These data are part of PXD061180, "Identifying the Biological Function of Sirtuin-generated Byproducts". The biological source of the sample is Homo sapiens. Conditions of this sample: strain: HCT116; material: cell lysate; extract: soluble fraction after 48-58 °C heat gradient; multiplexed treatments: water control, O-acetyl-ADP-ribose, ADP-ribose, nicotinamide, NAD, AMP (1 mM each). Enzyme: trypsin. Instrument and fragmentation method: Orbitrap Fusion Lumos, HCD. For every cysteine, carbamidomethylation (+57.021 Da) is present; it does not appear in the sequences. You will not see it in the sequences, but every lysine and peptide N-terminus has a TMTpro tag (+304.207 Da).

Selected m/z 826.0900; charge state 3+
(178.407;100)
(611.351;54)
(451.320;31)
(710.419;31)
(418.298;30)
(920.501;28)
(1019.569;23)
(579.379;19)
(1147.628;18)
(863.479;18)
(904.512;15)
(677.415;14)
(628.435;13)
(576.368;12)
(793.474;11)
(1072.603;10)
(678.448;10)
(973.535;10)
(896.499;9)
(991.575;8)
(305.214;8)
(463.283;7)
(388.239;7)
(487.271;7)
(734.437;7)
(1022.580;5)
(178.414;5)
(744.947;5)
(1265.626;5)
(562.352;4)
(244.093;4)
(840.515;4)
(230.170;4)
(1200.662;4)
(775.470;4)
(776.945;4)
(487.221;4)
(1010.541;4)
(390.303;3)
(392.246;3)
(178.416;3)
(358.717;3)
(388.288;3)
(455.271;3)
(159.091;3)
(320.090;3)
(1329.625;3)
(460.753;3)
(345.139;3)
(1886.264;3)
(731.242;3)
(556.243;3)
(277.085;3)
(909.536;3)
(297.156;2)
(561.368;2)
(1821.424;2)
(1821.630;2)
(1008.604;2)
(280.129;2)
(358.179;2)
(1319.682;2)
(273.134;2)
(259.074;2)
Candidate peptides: {"SALTGEGVQDGM[+15.9949]NWVCK": "99%"}
Monoisotopic mass: 2475.2383 Da; Mass error: +4.0 ppm; Backbone bonds with an ion: 15 of 16; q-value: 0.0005; Source protein: ADP-ribosylation factor-like protein 3 (ARL3, P36405); Species: Homo sapiens; Measured neutral mass: 2475.248 Da
What each peak is:
m/z 451.320: y1 +K
m/z 611.351: y2 +C
m/z 710.419: y3 +V
m/z 896.499: y4 +W
m/z 1010.541: y5 +N
m/z 1329.625: y8 +DGM[+15.9949]
m/z 392.246: b1 +S
m/z 463.283: b2 +A
m/z 576.368: b3 +L
m/z 677.415: b4 +T
m/z 734.437: b5 +G
m/z 863.479: b6 +E
m/z 920.501: b7 +G
m/z 1019.569: b8 +V
m/z 1147.628: b9 +Q
m/z 1319.682: b11 +DG
m/z 1265.626: y8-CH4SO
m/z 991.575: a8
m/z 244.093: QD internal
m/z 320.090: DGM[+15.9949] internal
m/z 345.139: TGEG internal
m/z 159.091: imm. W
m/z 305.214: cleaved tag